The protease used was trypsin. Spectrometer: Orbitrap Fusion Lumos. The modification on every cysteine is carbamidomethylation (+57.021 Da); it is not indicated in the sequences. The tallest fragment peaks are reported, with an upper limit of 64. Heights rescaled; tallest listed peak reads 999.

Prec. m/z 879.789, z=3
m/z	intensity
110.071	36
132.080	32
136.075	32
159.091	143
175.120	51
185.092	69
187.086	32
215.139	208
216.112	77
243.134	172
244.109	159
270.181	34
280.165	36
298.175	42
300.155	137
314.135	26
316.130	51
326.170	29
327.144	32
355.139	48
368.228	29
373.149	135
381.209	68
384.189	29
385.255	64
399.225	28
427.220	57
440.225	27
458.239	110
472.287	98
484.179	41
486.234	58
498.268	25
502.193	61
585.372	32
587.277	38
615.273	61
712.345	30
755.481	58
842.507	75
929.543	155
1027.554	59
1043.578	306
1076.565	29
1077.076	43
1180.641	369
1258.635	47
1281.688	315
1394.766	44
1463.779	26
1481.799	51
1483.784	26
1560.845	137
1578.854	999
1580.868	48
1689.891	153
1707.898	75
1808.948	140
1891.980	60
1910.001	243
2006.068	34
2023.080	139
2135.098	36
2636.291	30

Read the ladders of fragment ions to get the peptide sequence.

The neutral mass of the precursor (m/z 879.789, 3+) is 2636.345 Da.

y ions, from the C-terminus, starting at water plus a proton (19.018):
y1 175.120: +156.102 = R
y3 385.255: +210.135 = a gap that fits L/I + P (order open)
y4 472.287: +87.032 = S
y5 585.372: +113.085 = L/I
y7 755.481: +170.109 = a gap that fits A + V, or G + L/I (order open)
y8 842.507: +87.026 = S
y9 929.543: +87.036 = S
y10 1043.578: +114.035 = N
y11 1180.641: +137.063 = H
y12 1281.688: +101.047 = T
y13 1394.766: +113.078 = L/I
y14 1481.799: +87.033 = S
y15 1578.854: +97.055 = P
y16 1707.898: +129.044 = E
y17 1808.948: +101.050 = T
y18 1910.001: +101.053 = T
y19 2023.080: +113.079 = L/I
Gap between the last y ion and the whole peptide (MH+): 614.27 = residues not identified by this step

The b series is read from the N-terminus and starts from a proton (1.007):
b2 243.134: +242.127 = a gap that fits E + L/I, or K + N (order open)
b3 300.155: +57.021 = G
b4 486.234: +186.079 = W
b5 615.273: +129.039 = E

What the steps support is [242.127]GWELTTEPSLTHNSS[170.109]LS[210.135]R; they leave the rest open. L stands for leucine or isoleucine, which have the same mass.

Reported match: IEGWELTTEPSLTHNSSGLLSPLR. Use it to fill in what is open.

IE weighs 242.127, for the gap of 242.127.
GL weighs 170.106, for the gap of 170.109.
PL weighs 210.137, for the gap of 210.135.
The whole peptide comes to 2636.345 Da, against 2636.345 measured.

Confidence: firm, 99%
Fragment annotation: immonium H (110.071) | immonium W (159.091) | y(1)+ (175.120) | int PS (185.092) | a(2)+ (215.139) | int GW-CO (216.112) | b(2)+ (243.134) | int GW (244.109) | int PSL-H2O (280.165) | int PSL (298.175) | b(3)+ (300.155) | int EPS (314.135) | int WE (316.130) | int EGW-H2O (355.139) | y(3)-NH3+ (368.228) | int EGW (373.149) | y(3)+ (385.255) | int PSLT (399.225) | int EPSL (427.220) | a(4)+ (458.239) | y(4)+ (472.287) | b(4)+ (486.234) | int EGWE (502.193) | y(5)+ (585.372) | a(5)+ (587.277) | b(5)+ (615.273) | y(7)+ (755.481) | y(8)+ (842.507) | y(9)+ (929.543) | y(10)+ (1043.578) | y(20)++ (1076.565) | y(11)+ (1180.641) | y(12)+ (1281.688) | y(13)+ (1394.766) | y(14)+ (1481.799) | y(15)-H2O+ (1560.845) | y(15)+ (1578.854) | y(16)-H2O+ (1689.891) | y(16)+ (1707.898) | y(17)+ (1808.948) | y(18)-H2O+ (1891.980) | y(18)+ (1910.001) | y(19)-NH3+ (2006.068) | y(19)+ (2023.080) | y(20)-NH3+ (2135.098)